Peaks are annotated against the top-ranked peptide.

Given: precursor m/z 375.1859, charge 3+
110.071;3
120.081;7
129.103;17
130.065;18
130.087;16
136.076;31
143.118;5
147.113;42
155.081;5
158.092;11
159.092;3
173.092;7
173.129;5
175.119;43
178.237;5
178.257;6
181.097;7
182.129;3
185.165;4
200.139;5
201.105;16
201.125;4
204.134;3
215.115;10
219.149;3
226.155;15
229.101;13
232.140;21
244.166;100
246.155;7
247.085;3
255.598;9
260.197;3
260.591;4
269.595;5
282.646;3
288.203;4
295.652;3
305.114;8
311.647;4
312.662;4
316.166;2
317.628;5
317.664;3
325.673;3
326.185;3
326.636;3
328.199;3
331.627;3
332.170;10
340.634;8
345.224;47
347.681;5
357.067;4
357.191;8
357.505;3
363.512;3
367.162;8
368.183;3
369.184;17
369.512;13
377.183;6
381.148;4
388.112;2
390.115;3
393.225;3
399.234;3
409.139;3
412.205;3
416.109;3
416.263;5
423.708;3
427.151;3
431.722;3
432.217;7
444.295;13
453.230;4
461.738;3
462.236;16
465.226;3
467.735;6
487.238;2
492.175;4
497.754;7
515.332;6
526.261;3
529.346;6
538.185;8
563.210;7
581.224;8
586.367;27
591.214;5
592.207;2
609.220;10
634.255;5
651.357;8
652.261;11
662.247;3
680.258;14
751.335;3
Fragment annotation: 175.119 -> y(1) +R | 232.140 -> y(2) +G | 345.224 -> y(3) +I | 444.295 -> y(4) +V | 515.332 -> y(5) +A | 586.367 -> y(6) +A | 377.183 -> y(7)(2+) +E(+37.95) | 462.236 -> y(9)(2+) +GI | 497.754 -> y(10)(2+) +A | 332.170 -> y(10)(3+) | 538.185 -> b(5) | 609.220 -> b(6) +A | 680.258 -> b(7) +A | 158.092 -> y(1)-17 | 215.115 -> y(2)-17 | 328.199 -> y(3)-17 | 453.230 -> y(9)-18(2+) | 591.214 -> b(6)-18 | 662.247 -> b(7)-18 | 173.092 -> a(2) | 581.224 -> a(6) | 652.261 -> a(7) | 369.184 -> parent-18(3+) | 369.512 -> parent-17(3+) | 409.139 -> internal-AGIE(+37.95)
Putative peptide: EAGIEAAVIGR with a calcium ion in place of two protons (+37.947 Da) (unlocalised)
Confidence: fairly high
Runners-up: none found
Measured neutral mass: 1122.536 Da

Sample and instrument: The sample was obtained from Moorella thermoacetica ATCC 39073. The enzyme used for digestion was trypsin. Fragment spectra were generated by HCD and measured on Orbitrap Fusion Lumos.